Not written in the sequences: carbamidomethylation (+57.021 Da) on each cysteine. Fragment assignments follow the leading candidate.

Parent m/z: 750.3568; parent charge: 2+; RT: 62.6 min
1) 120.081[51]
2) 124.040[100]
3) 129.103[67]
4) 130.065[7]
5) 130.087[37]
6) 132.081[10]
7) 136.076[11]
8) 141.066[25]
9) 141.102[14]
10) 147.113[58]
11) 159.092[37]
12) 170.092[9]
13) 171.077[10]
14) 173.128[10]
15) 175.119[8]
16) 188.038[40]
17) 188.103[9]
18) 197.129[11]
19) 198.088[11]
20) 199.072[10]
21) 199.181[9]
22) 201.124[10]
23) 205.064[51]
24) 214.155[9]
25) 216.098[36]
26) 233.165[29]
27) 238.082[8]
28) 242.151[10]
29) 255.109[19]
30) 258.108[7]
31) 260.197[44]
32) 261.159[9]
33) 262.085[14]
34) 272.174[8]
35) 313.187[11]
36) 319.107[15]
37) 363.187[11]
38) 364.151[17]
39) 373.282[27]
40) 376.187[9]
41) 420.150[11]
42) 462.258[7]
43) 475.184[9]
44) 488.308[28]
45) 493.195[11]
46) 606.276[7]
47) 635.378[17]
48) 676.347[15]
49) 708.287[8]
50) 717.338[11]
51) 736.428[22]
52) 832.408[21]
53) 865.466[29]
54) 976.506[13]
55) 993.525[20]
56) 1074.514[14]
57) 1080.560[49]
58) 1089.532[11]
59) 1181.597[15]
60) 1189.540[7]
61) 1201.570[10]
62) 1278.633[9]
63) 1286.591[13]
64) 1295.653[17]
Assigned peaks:
147.113	y1 +K
260.197	y2 +I
373.282	y3 +I
488.308	y4 +D
635.378	y5 +F
736.428	y6 +T
865.466	y7 +E
993.525	y8 +Q
1080.560	y9 +S
1181.597	y10 +T
1295.653	y11 +N
205.064	b2 +GM(+15.99)
319.107	b3 +N
420.150	b4 +T
129.103	y1-H2O
130.087	y1-NH3
976.506	y8-NH3
1278.633	y11-NH3
141.066	b2-CH4SO
255.109	b3-CH4SO
188.103	internal NT-CO
198.088	internal NT-H2O
216.098	internal NT
258.108	internal QE
262.085	internal M(+15.99)N
364.151	internal TFD
376.187	internal FDI
493.195	internal ETFD
120.081	imm(F)
Top hit: GM(+15.99)NTSQETFDIIK
How sure: almost certain
PTMs: oxidation on M2 | Calculated mass: 1498.6974 Da | Order not fixed by the main ion series: G1-M2

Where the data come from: The sample was digested using trypsin. MS2 spectra: HCD, acquired on Q Exactive.